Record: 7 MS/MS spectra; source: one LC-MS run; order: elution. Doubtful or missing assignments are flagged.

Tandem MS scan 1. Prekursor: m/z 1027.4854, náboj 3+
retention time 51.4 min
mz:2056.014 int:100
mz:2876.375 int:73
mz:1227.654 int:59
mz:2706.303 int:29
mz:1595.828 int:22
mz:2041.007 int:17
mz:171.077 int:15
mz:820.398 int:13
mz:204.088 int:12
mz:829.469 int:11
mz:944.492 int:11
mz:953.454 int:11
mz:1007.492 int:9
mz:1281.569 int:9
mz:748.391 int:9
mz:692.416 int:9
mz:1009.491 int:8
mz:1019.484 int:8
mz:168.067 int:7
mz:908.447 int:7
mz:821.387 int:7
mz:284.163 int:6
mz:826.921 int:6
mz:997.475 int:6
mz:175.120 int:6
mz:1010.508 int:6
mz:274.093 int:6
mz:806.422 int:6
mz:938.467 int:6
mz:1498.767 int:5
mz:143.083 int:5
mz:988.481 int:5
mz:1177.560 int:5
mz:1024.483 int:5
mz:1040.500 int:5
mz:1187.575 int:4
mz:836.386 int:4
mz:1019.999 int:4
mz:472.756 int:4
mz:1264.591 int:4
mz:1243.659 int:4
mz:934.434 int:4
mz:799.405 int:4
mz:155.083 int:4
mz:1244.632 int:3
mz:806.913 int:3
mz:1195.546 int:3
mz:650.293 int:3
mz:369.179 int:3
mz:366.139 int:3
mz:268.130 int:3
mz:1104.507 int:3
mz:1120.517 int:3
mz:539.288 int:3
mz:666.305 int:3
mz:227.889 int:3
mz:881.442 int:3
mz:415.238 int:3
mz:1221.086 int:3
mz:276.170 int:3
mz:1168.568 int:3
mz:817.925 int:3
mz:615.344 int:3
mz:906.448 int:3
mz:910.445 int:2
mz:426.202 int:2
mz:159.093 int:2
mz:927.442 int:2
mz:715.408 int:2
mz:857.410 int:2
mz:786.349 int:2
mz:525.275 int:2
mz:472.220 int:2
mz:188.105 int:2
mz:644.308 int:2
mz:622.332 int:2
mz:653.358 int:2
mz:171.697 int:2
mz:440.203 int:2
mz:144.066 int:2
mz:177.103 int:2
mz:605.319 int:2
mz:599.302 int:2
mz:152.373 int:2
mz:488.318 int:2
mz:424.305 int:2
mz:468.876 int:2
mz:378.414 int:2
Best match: GFP(ox)GPP(ox)GP(ox)DGLPGSM(ox)GPP(ox)GTPSVDHGFLVTR (prob. 0.45); or GFP(ox)GPP(ox)GPDGLP(ox)GSM(ox)GPPGTP(ox)SVDHGFLVTR (prob. 0.20); or something else (prob. 0.35)
Positional isomers that this scan does not fully resolve.
Peak annotations for the first candidate: 2876.375 (y(29)+) | 1227.654 (y(11)+) | 2706.303 (y(27)+) | 1595.828 (y(15)+) | 2041.007 (y(20)+) | 171.077 (P(ox)G internal) | 829.469 (y(7)+) | 944.492 (y(8)+) | 1281.569 (b(14)+) | 692.416 (y(6)+) | 284.163 (PSV internal) | 826.921 (y(16)++) | 175.120 (y(1)+) | 1498.767 (y(14)+) | 143.083 (P(ox)G-CO internal) | 472.756 (y(8)++) | 155.083 (GP internal) | 369.179 (PP(ox)GT internal) | 268.130 (P(ox)GP internal) | 415.238 (y(7)++) | 276.170 (y(2)+) | 817.925 (y(16)-H2O++) | 472.220 (b(5)+) | 177.103 (a(2)+) | 605.319 (y(11)-H2O++) | 488.318 (y(4)+)

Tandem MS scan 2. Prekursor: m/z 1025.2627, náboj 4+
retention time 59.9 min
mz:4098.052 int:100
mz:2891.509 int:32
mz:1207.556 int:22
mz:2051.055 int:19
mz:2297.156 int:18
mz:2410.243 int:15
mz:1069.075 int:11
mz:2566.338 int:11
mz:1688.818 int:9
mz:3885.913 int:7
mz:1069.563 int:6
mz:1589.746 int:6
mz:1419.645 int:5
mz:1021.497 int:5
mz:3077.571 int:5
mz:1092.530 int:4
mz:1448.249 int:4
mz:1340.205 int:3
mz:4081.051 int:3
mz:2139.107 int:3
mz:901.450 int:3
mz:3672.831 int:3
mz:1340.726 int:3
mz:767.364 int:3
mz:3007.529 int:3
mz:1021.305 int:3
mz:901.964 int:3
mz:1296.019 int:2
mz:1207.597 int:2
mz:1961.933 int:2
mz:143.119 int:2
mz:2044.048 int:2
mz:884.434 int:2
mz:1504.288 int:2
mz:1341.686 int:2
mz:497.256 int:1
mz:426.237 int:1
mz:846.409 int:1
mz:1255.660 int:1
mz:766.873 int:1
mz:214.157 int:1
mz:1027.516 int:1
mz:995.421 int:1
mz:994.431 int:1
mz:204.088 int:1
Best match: K(me)APDAGGC(cam)LHADPDLGVLC(cam)PTGC(cam)QLQEALLQQERPIR (prob. 0.40); or something else (prob. 0.60)
Peak annotations: 4098.052 (prec+) | 2891.509 (y(25)+) | 1207.556 (b(12)+) | 2297.156 (y(19)+) | 2410.243 (y(20)+) | 1069.075 (y(18)++) | 2566.338 (y(22)+) | 1688.818 (b(17)+) | 1589.746 (b(16)+) | 1419.645 (b(14)+) | 1021.497 (b(10)+) | 3077.571 (y(27)+) | 1092.530 (b(11)+) | 1340.205 (y(23)++) | 901.450 (b(18)++) | 3672.831 (y(33)+) | 1961.933 (b(19)+) | 884.434 (b(9)+) | 426.237 (b(4)+) | 766.873 (b(15)++) | 214.157 (b(2)+)

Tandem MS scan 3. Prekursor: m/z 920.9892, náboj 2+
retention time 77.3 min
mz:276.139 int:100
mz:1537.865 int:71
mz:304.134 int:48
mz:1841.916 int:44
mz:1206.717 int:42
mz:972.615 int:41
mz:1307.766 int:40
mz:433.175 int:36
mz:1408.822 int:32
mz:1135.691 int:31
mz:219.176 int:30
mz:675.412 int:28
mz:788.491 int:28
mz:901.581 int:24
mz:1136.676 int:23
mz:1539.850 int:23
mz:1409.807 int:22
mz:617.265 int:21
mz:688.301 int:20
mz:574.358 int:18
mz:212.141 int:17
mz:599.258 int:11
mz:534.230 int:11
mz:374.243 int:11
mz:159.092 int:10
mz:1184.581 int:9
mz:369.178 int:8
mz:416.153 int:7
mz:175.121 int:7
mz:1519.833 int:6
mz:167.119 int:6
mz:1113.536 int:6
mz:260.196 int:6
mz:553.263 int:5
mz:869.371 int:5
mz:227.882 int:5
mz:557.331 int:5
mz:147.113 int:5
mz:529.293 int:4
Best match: (cam)-M(ox)VETTAYALLTSLNLK (prob. 0.70); or something else (prob. 0.30)
Peak annotations: 276.139 (a(2)+) | 1537.865 (y(14)+) | 304.134 (b(2)+) | 1206.717 (y(11)+) | 972.615 (y(9)+) | 1307.766 (y(12)+) | 433.175 (b(3)+) | 1408.822 (y(13)+) | 1135.691 (y(10)+) | 675.412 (y(6)+) | 788.491 (y(7)+) | 901.581 (y(8)+) | 617.265 (b(5)-H2O+) | 688.301 (b(6)-H2O+) | 574.358 (y(5)+) | 534.230 (b(4)+) | 374.243 (y(3)+) | 369.178 (b(3)-CH4SO+) | 1519.833 (y(14)-H2O+) | 260.196 (y(2)+) | 869.371 (b(7)+) | 557.331 (y(5)-NH3+) | 147.113 (y(1)+)

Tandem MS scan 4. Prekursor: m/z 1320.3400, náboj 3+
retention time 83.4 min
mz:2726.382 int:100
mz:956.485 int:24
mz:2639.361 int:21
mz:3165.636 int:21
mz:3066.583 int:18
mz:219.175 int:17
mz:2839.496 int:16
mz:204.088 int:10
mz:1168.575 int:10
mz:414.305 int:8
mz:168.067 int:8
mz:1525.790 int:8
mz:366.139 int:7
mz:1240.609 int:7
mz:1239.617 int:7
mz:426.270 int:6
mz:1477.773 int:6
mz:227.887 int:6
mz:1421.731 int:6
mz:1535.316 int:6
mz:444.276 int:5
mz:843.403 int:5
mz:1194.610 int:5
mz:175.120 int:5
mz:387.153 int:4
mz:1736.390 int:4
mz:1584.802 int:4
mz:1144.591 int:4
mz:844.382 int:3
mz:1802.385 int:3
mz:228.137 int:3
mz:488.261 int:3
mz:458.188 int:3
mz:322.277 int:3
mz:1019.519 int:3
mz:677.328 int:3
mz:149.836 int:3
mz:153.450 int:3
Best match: VDDGVASFVLNLPSGVTVLEFNVKTDAPDLPEENQAR with an M+3 precursor (prob. 0.85); or something else (prob. 0.15)
Peak annotations: 2726.382 (y(25)+) | 956.485 (y(8)+) | 3165.636 (y(29)+) | 3066.583 (y(28)+) | 2839.496 (y(26)+) | 1168.575 (y(10)+) | 1239.617 (y(11)+) | 843.403 (y(7)+) | 175.120 (y(1)+) | 387.153 (b(4)+) | 228.137 (LN internal) | 488.261 (y(4)+)

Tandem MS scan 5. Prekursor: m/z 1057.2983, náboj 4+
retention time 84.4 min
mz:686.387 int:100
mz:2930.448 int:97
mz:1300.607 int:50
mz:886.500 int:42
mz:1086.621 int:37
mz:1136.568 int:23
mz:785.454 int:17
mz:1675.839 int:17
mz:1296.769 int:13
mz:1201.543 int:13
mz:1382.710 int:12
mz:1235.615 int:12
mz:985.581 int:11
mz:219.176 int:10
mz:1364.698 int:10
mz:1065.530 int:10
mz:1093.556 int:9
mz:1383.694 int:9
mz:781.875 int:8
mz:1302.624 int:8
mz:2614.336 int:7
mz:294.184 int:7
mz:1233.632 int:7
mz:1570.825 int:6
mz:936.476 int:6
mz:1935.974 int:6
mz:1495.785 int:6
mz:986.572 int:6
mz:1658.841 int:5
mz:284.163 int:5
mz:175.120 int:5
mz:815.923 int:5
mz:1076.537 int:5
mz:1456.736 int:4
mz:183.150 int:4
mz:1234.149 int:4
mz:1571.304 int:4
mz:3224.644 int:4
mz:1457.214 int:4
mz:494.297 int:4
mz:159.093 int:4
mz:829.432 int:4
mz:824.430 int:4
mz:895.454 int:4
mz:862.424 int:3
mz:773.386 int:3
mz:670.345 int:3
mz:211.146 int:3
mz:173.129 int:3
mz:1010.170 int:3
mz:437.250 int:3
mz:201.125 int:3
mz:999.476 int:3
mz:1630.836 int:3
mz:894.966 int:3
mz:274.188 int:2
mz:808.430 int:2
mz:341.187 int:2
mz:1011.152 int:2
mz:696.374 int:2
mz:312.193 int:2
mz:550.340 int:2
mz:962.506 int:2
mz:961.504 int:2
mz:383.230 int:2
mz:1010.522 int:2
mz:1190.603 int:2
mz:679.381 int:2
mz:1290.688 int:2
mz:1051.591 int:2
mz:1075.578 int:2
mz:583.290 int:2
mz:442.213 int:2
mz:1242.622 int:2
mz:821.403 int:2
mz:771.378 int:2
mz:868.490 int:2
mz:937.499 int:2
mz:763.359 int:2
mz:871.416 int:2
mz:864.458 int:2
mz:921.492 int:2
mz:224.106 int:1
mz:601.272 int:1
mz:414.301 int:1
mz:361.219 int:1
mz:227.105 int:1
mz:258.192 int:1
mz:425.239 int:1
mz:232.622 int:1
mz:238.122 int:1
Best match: VTTVASHTSDSDVPSGVTEVVVK(cam)LFDSDPITVTVPVEVSR (prob. 0.25); or VTTVASHTSDSDVPSGVTE(cam)VVVKLFDSDPITVTVPVEVSR (prob. 0.10); or something else (prob. 0.65)
Positional isomers that this scan does not fully resolve.
Peak annotations for the first candidate: 686.387 (y(6)+) | 2930.448 (b(28)+) | 1300.607 (b(13)+) | 886.500 (y(8)+) | 1086.621 (y(10)+) | 785.454 (y(7)+) | 1296.769 (y(12)+) | 1201.543 (b(12)+) | 985.581 (y(9)+) | 1364.698 (b(26)++) | 294.184 (PIT-H2O internal) | 1233.632 (b(24)++) | 1570.825 (y(29)++) | 284.163 (b(3)-H2O+) | 175.120 (y(1)+) | 1456.736 (b(28)-H2O++) | 183.150 (PI-CO internal) | 3224.644 (b(31)-NH3+) | 1457.214 (b(28)-NH3++) | 862.424 (b(18)-H2O++) | 211.146 (PI internal) | 173.129 (a(2)+) | 201.125 (b(2)+) | 999.476 (b(10)+) | 341.187 (VPSG internal) | 696.374 (b(7)+) | 312.193 (PIT internal) | 383.230 (b(4)-H2O+) | 868.490 (y(8)-H2O+) | 937.499 (y(17)++) | 871.416 (b(18)++) | 601.272 (b(12)++) | 361.219 (y(3)+) | 425.239 (VPVE internal)

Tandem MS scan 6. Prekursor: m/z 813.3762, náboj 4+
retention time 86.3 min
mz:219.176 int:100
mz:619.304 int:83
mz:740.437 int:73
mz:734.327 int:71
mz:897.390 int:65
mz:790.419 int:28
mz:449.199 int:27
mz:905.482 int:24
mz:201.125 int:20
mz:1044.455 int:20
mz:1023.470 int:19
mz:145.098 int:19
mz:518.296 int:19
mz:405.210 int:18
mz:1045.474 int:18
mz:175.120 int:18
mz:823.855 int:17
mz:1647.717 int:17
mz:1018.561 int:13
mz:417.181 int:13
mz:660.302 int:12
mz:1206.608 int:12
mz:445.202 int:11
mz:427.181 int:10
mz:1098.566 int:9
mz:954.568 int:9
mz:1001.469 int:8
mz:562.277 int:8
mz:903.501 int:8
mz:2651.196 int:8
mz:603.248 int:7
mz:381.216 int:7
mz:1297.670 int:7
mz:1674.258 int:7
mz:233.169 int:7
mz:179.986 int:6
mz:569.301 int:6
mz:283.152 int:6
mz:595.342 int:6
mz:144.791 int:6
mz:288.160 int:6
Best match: TAGYGINILGMDPLSTPFDNEFYN(deam)GLC(cam)NR (prob. 0.90)
Peak annotations: 619.304 (y(5)+) | 734.327 (y(6)+) | 897.390 (y(7)+) | 790.419 (b(8)+) | 449.199 (y(3)+) | 201.125 (LS internal) | 1044.455 (y(8)+) | 145.098 (a(2)+) | 175.120 (y(1)+) | 823.855 (y(13)++) | 417.181 (LGMD internal) | 660.302 (b(7)-NH3+) | 1206.608 (b(12)+) | 562.277 (y(4)+) | 903.501 (b(9)+) | 603.248 (PFDNE internal)

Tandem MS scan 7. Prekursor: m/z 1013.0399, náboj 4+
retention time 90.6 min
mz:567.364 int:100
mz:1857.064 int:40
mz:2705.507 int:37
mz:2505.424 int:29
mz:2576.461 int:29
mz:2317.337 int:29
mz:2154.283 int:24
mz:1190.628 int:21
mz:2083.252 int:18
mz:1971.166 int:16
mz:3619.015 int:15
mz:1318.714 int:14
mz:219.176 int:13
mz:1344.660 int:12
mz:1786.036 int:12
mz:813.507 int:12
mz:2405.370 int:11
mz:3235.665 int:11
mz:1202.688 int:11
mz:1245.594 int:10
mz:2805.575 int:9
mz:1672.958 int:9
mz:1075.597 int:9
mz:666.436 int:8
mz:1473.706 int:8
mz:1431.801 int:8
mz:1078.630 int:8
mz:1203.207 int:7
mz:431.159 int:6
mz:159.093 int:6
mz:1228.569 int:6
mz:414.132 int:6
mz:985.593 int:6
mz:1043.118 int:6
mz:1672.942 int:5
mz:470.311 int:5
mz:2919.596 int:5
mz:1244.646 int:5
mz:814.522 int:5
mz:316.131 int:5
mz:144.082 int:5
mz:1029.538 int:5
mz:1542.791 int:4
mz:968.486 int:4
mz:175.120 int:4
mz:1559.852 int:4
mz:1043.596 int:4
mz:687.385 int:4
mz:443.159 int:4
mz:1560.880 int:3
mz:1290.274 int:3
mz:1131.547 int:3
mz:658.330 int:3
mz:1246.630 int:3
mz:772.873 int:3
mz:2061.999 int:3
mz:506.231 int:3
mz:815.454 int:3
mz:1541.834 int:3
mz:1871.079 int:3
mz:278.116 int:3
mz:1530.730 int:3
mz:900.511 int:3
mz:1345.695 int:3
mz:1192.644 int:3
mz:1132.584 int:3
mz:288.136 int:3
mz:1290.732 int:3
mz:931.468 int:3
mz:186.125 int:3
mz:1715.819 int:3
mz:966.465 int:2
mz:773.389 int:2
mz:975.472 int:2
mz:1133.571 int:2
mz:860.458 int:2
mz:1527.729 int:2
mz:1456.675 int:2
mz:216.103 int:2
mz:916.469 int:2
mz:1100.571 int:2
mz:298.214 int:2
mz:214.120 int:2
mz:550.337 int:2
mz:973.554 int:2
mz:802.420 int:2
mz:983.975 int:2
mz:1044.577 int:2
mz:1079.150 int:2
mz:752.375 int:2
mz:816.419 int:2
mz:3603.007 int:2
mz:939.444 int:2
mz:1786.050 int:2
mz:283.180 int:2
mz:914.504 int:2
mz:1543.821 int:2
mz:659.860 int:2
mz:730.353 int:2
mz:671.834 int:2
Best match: WEDPGK(me)QLYNVEATSYALLALLQLKDFDFVPPVVR (prob. 0.85); or something else (prob. 0.15)
Peak annotations: 567.364 (y(5)+) | 1857.064 (y(16)+) | 2705.507 (y(24)+) | 2505.424 (y(22)+) | 2576.461 (y(23)+) | 2317.337 (y(20)+) | 2154.283 (y(19)+) | 1190.628 (y(10)+) | 2083.252 (y(18)+) | 3619.015 (y(32)+) | 1318.714 (y(11)+) | 1344.660 (b(11)+) | 1786.036 (y(15)+) | 813.507 (y(7)+) | 1202.688 (y(21)++) | 1245.594 (b(10)+) | 1075.597 (y(9)+) | 666.436 (y(6)+) | 1473.706 (b(12)+) | 1431.801 (y(12)+) | 431.159 (b(3)+) | 159.093 (imm W) | 1228.569 (b(10)-NH3+) | 985.593 (y(17)++) | 1672.942 (y(14)+) | 470.311 (y(4)+) | 316.131 (b(2)+) | 968.486 (b(8)+) | 175.120 (y(1)+) | 1559.852 (y(13)+) | 1131.547 (b(9)+) | 772.873 (b(13)++) | 2061.999 (b(18)-H2O+) | 506.231 (YNVE internal) | 1541.834 (y(13)-H2O+) | 278.116 (YN internal) | 1132.584 (b(20)++) | 288.136 (a(2)+) | 186.125 (NV-CO internal) | 1715.819 (b(15)-NH3+) | 1527.729 (b(13)-NH3+) | 1456.675 (b(12)-NH3+) | 298.214 (ALL internal) | 214.120 (NV internal) | 550.337 (y(5)-NH3+) | 973.554 (y(26)+++) | 983.975 (b(17)++) | 939.444 (b(16)-H2O++) | 659.860 (y(11)++)

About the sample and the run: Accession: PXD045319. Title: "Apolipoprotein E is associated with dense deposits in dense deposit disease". The analysed material came from Homo sapiens. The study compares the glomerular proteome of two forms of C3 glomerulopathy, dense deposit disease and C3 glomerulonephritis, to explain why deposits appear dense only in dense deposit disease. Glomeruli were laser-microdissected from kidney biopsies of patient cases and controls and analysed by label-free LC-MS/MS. FFPE kidney sections; glomeruli laser-microdissected, heat-extracted in Tris/zwittergent, reduced (TCEP), alkylated, trypsin/LysC digested; nanoLC C18 80-min gradient, DDA on Orbitrap Exploris 480 or Q Exactive HF. Digestion of the proteins employed trypsin.